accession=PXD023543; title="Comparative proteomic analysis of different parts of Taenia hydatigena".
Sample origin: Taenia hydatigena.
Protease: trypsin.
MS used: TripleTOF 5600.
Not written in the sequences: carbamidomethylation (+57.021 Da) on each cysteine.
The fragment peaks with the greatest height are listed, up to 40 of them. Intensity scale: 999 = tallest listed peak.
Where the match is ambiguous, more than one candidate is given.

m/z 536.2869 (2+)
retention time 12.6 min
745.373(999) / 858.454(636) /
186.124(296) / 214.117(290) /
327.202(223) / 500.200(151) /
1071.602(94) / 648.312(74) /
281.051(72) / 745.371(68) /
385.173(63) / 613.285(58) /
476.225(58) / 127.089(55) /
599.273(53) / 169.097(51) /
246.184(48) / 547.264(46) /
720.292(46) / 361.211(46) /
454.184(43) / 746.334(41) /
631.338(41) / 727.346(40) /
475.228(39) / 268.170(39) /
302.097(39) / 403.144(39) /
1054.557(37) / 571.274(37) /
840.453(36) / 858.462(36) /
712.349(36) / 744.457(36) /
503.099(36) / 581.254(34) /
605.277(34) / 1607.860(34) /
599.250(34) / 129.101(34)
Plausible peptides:
1. NVLPTADDVK (confident, 99%)
Calculated monoisotopic mass: 1070.5608 Da
Cleavages seen: 6 of 9
From protein: WH2 domain-containing protein (TASK_LOCUS9439, A0A0R3WF16)
Residues: 29-38
Fragment matches:
745.373(999) y(7) / 858.454(636) y(8) /
186.124(296) a(2) / 214.117(290) b(2) /
327.202(223) b(3) / 500.200(151) int PTADD /
1071.602(94) ? / 648.312(74) y(6) /
281.051(72) ? / 745.371(68) ? /
385.173(63) int PTAD / 613.285(58) ? /
476.225(58) ? / 127.089(55) ? /
599.273(53) ? / 169.097(51) ? /
246.184(48) y(2) / 547.264(46) y(5) /
720.292(46) ? / 361.211(46) y(3) /
454.184(43) ? / 746.334(41) ? /
631.338(41) ? / 727.346(40) ? /
475.228(39) ? / 268.170(39) ? /
302.097(39) int ADD / 403.144(39) int TADD /
1054.557(37) ? / 571.274(37) ? /
840.453(36) y(8)-H2O / 858.462(36) ? /
712.349(36) ? / 744.457(36) ? /
503.099(36) ? / 581.254(34) ? /
605.277(34) ? / 1607.860(34) ? /
599.250(34) ? / 129.101(34) y(1)-H2O